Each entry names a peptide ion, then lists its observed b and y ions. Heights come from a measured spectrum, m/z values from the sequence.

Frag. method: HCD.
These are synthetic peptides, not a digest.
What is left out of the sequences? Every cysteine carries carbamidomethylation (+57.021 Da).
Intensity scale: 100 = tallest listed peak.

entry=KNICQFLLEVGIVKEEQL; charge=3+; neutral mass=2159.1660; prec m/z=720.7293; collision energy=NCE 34
# m/z	rel_int %	assignment
132.10	90	y1
260.16	14	y2
322.66	8	b5(2+)
356.23	24	b3
396.20	36	b6(2+)
452.74	36	b7(2+)
509.28	26	b8(2+)
516.26	10	b4
573.80	22	b9(2+)
623.34	6	b10(2+)
644.32	32	b5
646.34	56	y5
745.41	60	y6
791.39	88	b6
858.49	20	y7
904.47	100	b7
915.51	82	y8
951.01	10	b16(2+)
959.52	14	y16(2+)
1014.58	20	y9
1017.55	40	b8
1143.63	12	y10
1146.60	54	b9
1302.69	10	b11
END

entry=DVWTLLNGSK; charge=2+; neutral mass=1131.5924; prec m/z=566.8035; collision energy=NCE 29
# m/z	rel_int %	assignment
147.11	11	y1
215.10	29	b2
234.14	3	y2
291.17	11	y3
401.18	12	b3
405.21	24	y4
459.76	50	y8(2+)
502.23	10	b4
518.29	43	y5
615.31	1	b5
631.38	57	y6
728.40	2	b6
732.43	100	y7
918.50	93	y8
END

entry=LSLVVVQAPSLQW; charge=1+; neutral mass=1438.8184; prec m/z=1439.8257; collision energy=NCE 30
# m/z	rel_int %	assignment
201.12	8	b2
314.21	15	b3
333.16	22	y2
413.28	41	b4
446.24	6	y3
512.34	46	b5
533.27	2	y4
611.41	14	b6
630.32	100	y5
701.36	37	y6
739.47	11	b7
810.51	30	b8
829.42	3	y7
928.49	1	y8
END

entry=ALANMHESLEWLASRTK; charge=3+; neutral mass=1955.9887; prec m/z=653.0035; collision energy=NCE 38
# m/z	rel_int %	assignment
147.11	5	y1
185.13	26	b2
248.16	4	y2
256.17	4	b3
281.67	3	y5(2+)
338.21	3	y6(2+)
370.21	3	b4
404.26	3	y3
491.29	24	y4
501.25	2	b5
562.33	100	y5
638.31	9	b6
675.41	54	y6
728.88	9	y12(2+)
767.35	11	b7
794.40	1	y13(2+)
854.38	13	b8
861.49	26	y7
886.94	5	y15(2+)
967.47	8	b9
990.54	11	y8
1096.51	24	b10
1103.62	5	y9
1190.65	17	y10
1282.59	1	b11
1319.70	13	y11
1456.75	1	y12
END

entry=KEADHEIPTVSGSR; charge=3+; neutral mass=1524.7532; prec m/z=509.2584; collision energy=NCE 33
# m/z	rel_int %	assignment
175.12	4	y1
291.14	14	b5(2+)
319.17	5	y3
352.19	48	y7(2+)
355.66	54	b6(2+)
406.20	25	y4
408.73	1	y8(2+)
412.20	13	b7(2+)
444.21	4	b4
460.73	2	b8(2+)
505.27	26	y5
511.25	2	b9(2+)
541.78	1	y10(2+)
581.27	16	b5
606.32	27	y6
634.82	1	y12(2+)
699.34	3	y13(2+)
703.37	100	y7
710.31	31	b6
816.46	5	y8
823.39	19	b7
945.50	2	y9
END